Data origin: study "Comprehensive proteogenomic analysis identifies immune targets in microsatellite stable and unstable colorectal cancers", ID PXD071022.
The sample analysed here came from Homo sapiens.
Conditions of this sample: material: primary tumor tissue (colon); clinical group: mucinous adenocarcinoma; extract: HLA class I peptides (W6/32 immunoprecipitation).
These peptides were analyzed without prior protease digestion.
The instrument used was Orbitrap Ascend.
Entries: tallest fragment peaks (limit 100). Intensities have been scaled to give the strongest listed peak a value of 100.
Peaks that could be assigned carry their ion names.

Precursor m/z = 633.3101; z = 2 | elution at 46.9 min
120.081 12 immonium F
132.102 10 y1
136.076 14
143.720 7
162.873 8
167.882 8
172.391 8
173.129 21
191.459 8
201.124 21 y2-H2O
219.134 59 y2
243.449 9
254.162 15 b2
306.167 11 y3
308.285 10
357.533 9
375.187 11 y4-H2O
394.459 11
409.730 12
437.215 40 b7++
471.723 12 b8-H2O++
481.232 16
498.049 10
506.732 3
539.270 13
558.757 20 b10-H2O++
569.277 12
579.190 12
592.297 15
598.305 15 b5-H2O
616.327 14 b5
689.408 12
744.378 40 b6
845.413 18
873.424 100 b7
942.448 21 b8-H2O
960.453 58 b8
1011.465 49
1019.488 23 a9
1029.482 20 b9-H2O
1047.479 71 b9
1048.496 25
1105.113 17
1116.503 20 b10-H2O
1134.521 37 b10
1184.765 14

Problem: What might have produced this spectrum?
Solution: RPFNTQESSSL (almost certain)

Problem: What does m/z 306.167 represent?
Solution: m/z 306.167 corresponds to y3, i.e. the last 3 residues (SSL), charge 1+.

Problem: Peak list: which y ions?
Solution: y1, y2 and y3.

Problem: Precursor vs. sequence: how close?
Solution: From the calculated m/z, 633.3097, an error of +0.7 ppm follows.